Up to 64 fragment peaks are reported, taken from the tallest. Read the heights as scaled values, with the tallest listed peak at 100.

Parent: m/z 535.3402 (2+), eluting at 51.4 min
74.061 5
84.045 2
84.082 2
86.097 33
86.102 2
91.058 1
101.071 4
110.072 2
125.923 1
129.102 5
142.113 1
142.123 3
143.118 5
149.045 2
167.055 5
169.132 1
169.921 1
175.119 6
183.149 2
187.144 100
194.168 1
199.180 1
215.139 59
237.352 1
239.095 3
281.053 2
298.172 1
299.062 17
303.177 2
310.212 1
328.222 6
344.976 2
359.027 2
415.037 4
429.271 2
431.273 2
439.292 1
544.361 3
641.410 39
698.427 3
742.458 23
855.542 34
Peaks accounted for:
- 175.119: y1
- 303.177: y2
- 431.273: y3
- 544.361: y4
- 641.410: y5
- 742.458: y6
- 855.542: y7
- 215.139: b2
- 328.222: b3
- 429.271: b4
- 310.212: b3-H2O
- 74.061: a1
- 187.144: a2
- 84.045: imm(Q-NH3)
- 84.082: imm(K-NH3)
- 86.097: imm(L/I)
- 101.071: imm(Q)
Rank 1: TIITPLKQR
Estimated confidence: 99%
Mods: none; Elemental formula: C48H88N14O13; Explained intensity: 82%; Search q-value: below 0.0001; Species: Leishmania tarentolae; Precursor neutral mass: 1068.666 Da; Order not fixed by the main ion series: T1-I2

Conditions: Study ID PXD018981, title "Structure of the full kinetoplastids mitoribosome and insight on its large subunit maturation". The study covers Leishmania tarentolae and Trypanosoma cruzi cruzi. Protein digestion was performed with trypsin. MS used: Q Exactive.